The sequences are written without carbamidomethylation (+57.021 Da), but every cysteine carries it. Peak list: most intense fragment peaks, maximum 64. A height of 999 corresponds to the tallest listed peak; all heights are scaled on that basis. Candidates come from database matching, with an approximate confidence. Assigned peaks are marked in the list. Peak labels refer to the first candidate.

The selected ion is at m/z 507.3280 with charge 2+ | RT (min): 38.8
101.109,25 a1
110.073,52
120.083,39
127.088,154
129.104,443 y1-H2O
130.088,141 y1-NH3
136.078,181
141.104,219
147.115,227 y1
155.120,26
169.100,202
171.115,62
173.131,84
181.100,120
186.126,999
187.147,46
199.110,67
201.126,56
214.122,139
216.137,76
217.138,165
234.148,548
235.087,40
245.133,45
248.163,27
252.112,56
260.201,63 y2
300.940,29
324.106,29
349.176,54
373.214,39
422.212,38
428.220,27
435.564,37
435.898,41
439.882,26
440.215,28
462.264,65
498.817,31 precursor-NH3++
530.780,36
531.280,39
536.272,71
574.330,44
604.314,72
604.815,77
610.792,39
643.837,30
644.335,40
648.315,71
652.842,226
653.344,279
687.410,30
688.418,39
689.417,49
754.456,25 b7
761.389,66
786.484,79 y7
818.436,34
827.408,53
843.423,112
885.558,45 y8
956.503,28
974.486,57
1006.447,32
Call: KVANVLELK
How sure: 0.85
Lower-ranked matches: none in contention
Modifications: none
Formula: C46H84N12O13
Monoisotopic mass: 1012.6281 Da
Explained intensity: 17%
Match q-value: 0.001
Neutral mass: 1012.641 Da
Order taken from the database: A3-E7

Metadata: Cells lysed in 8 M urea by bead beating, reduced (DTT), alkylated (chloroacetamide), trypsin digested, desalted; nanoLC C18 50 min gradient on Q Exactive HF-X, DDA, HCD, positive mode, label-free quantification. Sample conditions: material: bacterial cells; medium: meat simulation medium; time: exponential growth phase. Protease: trypsin. Mass spectrometer Q Exactive HF-X, fragmentation HCD.